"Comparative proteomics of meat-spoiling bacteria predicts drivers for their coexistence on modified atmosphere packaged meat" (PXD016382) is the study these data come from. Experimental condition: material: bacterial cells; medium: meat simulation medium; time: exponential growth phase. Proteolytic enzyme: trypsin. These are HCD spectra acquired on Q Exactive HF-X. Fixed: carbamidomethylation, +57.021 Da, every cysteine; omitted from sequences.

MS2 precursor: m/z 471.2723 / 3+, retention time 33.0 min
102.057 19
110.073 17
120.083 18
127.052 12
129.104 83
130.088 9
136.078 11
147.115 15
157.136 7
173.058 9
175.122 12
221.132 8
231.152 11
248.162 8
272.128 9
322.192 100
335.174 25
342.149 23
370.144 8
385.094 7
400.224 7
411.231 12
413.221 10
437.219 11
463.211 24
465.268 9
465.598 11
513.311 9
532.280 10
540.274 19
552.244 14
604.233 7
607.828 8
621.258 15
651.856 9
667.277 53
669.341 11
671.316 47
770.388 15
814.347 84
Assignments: 110.073 immonium H, 147.115 y1, 465.598 p-NH3^3, 465.268 p-H2O^3, 513.311 y5, 130.088 y1-NH3, 400.224 y4
Call: QLVNHGHILVD[Dehydrated]GK (very weak, 35%)